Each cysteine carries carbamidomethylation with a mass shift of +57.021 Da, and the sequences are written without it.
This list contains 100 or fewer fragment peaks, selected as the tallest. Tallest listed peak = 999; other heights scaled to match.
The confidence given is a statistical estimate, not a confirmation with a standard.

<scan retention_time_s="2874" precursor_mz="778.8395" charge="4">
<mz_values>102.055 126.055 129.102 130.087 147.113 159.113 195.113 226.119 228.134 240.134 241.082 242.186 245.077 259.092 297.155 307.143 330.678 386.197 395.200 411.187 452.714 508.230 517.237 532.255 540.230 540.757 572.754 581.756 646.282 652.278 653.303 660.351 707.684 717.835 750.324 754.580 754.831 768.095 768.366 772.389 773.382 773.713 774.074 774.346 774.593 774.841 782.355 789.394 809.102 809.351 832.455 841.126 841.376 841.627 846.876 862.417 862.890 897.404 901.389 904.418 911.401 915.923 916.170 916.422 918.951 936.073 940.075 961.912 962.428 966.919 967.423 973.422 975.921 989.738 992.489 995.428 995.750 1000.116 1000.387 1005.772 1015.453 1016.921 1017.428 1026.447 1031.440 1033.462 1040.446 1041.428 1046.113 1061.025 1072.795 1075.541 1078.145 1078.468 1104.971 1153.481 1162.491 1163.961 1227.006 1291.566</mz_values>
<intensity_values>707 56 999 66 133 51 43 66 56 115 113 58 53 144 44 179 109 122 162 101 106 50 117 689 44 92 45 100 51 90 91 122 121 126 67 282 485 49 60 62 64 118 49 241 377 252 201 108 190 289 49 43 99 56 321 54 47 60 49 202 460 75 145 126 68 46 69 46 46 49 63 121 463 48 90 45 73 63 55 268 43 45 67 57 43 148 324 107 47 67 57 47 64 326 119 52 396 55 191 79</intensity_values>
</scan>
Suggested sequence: PPTDEQQQRPQEEEEEEEDEKPQCK
Conf.: almost certain, 99%
Not ruled out: n/a
Mods: only the fixed ones
Monoisotopic mass: 3111.3211 Da
Error: +2.5 ppm
Intensity explained: 63%
Bonds covered: 17 of 24
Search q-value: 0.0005
Ion assignments:
imm(E) 102.055
y1-H2O 129.102
y1-NH3 130.087
y1 147.113
b2 195.113
int(PQ) 226.119
int(EE-H2O) 241.082
int(DE) 245.077
int(EE) 259.092
y2 307.143
y5++ 330.678
y6-H2O++ 386.197
y6++ 395.200
b4 411.187
y7++ 452.714
y8-H2O++ 508.230
y8++ 517.237
y4 532.255
b5 540.230
b9++ 540.757
y9-H2O++ 572.754
y9++ 581.756
y10++ 646.282
y5 660.351
b12++ 717.835
y24++++ 754.580
y24++++ isotope 754.831
b13++ 782.355
y6 789.394
b14++ 846.876
y21+++ 901.389
y7 904.418
b15++ 911.401
b23+++ 936.073
b16-H2O++ 966.919
b16-H2O++ isotope 967.423
y23+++ 973.422
b16++ 975.921
y24+++ 1005.772
y8-H2O 1015.453
y16++ 1016.921
y16++ isotope 1017.428
b17-H2O++ 1031.440
y8 1033.462
b17++ 1040.446
b18++ 1104.971
b19-H2O++ 1153.481
b20++ 1227.006

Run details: Protease for the digest: trypsin. Setup: Orbitrap Exploris 480, HCD.